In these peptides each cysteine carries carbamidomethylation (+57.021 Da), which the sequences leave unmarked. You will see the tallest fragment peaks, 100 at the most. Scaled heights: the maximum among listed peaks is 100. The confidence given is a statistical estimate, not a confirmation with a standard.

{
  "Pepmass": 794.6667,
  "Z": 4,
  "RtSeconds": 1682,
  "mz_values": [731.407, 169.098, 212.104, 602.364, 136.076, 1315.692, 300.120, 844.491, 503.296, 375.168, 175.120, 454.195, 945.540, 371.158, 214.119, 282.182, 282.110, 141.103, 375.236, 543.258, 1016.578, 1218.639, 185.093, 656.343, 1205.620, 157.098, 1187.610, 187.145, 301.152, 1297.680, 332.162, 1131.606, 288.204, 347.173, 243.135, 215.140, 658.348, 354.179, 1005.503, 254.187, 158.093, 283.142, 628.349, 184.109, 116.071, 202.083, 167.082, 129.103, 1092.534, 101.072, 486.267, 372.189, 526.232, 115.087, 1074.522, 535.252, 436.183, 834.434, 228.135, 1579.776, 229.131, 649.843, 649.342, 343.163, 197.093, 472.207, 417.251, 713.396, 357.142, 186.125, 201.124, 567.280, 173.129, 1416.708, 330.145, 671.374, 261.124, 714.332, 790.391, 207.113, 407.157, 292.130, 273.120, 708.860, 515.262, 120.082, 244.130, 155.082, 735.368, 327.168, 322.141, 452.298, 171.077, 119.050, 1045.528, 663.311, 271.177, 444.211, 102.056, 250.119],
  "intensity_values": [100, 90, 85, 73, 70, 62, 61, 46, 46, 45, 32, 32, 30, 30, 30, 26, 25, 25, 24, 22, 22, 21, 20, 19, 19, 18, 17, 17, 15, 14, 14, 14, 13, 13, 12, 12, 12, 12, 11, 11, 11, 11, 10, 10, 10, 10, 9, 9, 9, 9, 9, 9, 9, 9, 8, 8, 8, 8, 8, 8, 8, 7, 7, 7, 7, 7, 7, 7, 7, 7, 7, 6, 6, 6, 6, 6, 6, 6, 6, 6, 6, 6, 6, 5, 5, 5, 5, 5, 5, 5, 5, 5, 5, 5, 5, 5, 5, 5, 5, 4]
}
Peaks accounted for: {"imm. Q": 101.072, "imm. E": 102.056, "imm. Y": 136.076, "int PA-28": 141.103, "int PS-28": 157.098, "y(1)-17": 158.093, "int PS-18": 167.082, "int PA": 169.098, "int SL-28": 173.129, "y(1)": 175.120, "int PN-28": 184.109, "int PS": 185.093, "a(2)": 186.125, "int TL-28": 187.145, "b(2)-17": 197.093, "int SL": 201.124, "int NS": 202.083, "int PN": 212.104, "b(2)": 214.119, "int TL": 215.140, "int VQ": 228.135, "int LE": 243.135, "int DK": 244.130, "int YP": 261.124, "y(2)-17": 271.177, "int NSA": 273.120, "int PSD-18": 282.110, "int PAI": 282.182, "b(3)-18": 283.142, "y(2)": 288.204, "int YQ": 292.130, "int PSD": 300.120, "b(3)": 301.152, "int SAY": 322.141, "int YPA": 332.162, "b(4)-18": 354.179, "int PSDA": 371.158, "b(4)": 372.189, "int PNY": 375.168, "y(3)": 375.236, "int YQD": 407.157, "int NSAY": 436.183, "int EVQS": 444.211, "int PSDAT": 472.207, "y(4)-17": 486.267, "y(4)": 503.296, "b(5)": 535.252, "int PNYPA": 543.258, "y(5)": 602.364, "y(12)-18^2": 649.342, "y(12)-18^2 iso1": 649.843, "int PNYPAI": 656.343, "y(12)^2": 658.348, "b(6)": 663.311, "b(13)^2": 708.860, "y(6)-18": 713.396, "y(6)": 731.407, "b(14)^2": 790.391, "y(7)": 844.491, "y(8)": 945.540, "b(9)": 1005.503, "y(9)": 1016.578, "b(10)-18": 1074.522, "b(10)": 1092.534, "y(10)": 1131.606, "b(11)-18": 1187.610, "b(11)": 1205.620, "y(11)": 1218.639, "y(12)-18": 1297.680, "y(12)": 1315.692, "b(13)": 1416.708, "b(14)": 1579.776}
Proposed sequence: VNSAYQDKVSLPNYPAIPSDATLEVQSLR - very strong, 99%
Chemical formula: C140H223N37O47; Monoisotopic mass: 3174.6197 Da; Precursor mass error: +5.7 ppm; Bonds covered: 22 of 28; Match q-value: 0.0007; Source protein: Aggrecan core protein (ACAN, P16112); Position in protein: 96-124; Protein's organism: Homo sapiens; Observed mass: 3174.638 Da; Residues the ladder does not order: V1-N2, D7-V9, P12-N13, P15-I17

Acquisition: Sample species: Homo sapiens. Conditions of this sample: material: articular cartilage; extract: superficial zone. Proteins were subjected to digestion with trypsin. Measurements were performed with Q Exactive as the instrument.